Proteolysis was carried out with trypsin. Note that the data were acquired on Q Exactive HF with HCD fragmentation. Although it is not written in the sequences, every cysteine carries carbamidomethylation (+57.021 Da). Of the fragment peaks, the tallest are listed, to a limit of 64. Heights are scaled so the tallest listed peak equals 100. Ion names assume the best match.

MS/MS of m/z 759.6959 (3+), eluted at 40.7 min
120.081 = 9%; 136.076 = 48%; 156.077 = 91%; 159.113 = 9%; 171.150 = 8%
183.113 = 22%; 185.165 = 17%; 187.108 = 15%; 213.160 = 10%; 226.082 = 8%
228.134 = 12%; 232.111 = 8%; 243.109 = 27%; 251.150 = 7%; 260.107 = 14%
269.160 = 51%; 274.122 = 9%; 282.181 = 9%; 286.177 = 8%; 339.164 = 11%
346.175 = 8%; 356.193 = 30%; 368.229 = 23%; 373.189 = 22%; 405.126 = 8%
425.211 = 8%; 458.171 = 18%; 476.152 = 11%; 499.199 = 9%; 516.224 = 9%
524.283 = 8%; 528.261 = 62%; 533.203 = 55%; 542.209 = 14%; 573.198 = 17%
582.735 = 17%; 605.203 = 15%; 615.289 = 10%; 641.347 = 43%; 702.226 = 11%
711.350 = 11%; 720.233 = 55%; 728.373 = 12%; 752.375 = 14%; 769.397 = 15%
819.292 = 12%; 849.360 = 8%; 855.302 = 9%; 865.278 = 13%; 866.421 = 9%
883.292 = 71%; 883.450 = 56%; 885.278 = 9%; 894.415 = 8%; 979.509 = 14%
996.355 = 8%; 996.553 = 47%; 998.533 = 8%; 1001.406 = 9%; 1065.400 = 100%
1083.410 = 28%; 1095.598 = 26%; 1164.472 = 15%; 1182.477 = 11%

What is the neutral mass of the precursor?
2276.066 Da, the result of (m/z minus 1.00728) times 3.

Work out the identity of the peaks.
ion	m/z
immonium Y	136.076
y1	156.077
SV-CO internal	159.113
VL-CO internal	185.165
SV internal	187.108
VL internal	213.160
LN internal	228.134
CV-CO internal	232.111
NQ internal	243.109
y2-H2O	251.150
CV internal	260.107
y2	269.160
LC internal	274.122
SVV internal	286.177
LNQ internal	356.193
y3	368.229
LCV internal	373.189
b3	405.126
PCAE internal	458.171
NQLC internal	516.224
y4	528.261
PCAED internal	573.198
b5	605.203
y5	641.347
b6-H2O	702.226
b6	720.233
y6-NH3	752.375
y6	769.397
b7-CH4SO	819.292
a7	855.302
b7-H2O	865.278
y7-NH3	866.421
b7	883.292
y7	883.450
y8-NH3	979.509
b9-H2O	1065.400
b9	1083.410
y9	1095.598
b10-H2O	1164.472
b10	1182.477

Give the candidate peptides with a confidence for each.
M[+15.9949]PCAEDYLSVVLNQLCVLH 95%

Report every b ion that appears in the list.
b3, b5, b6, b7, b9 and b10.

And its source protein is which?
Albumin (ALB, P02768), residues 470 to 488.